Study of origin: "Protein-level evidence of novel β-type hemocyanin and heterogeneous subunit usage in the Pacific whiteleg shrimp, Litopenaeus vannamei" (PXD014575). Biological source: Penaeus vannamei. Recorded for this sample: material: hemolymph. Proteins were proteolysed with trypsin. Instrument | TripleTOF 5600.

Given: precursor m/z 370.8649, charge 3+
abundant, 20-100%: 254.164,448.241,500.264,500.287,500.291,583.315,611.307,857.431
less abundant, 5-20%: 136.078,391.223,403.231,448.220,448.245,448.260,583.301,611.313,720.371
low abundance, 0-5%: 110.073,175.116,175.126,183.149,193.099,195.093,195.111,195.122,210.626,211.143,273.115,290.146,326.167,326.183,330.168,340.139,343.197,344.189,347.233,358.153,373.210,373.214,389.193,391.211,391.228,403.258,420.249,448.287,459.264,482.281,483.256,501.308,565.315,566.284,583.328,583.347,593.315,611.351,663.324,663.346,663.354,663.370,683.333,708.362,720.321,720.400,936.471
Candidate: RPHGYPLDR
How sure: confident, 99%
Bonds covered: 7 of 8 | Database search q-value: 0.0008 | Observed mass: 1109.573 Da | Stretches of unproven order: R1-P2
Fragment annotation: 500.287 -> y4, 254.164 -> b2, 448.241 -> b4, 611.307 -> b5, 857.431 -> y7, 583.315 -> a5, 403.231 -> y3, 720.371 -> y6, 136.078 -> Imm-Y, 391.223 -> b3, 290.146 -> y2, 483.256 -> y4-NH3, 373.210 -> b3-H2O, 663.346 -> y5, 110.073 -> Imm-H, 358.153 -> int(HGY), 175.116 -> y1, 420.249 -> a4, 273.115 -> y2-NH3, 482.281 -> y4-H2O, 936.471 -> b8, 708.362 -> b6, 211.143 -> int(PL), 183.149 -> int(PL-CO)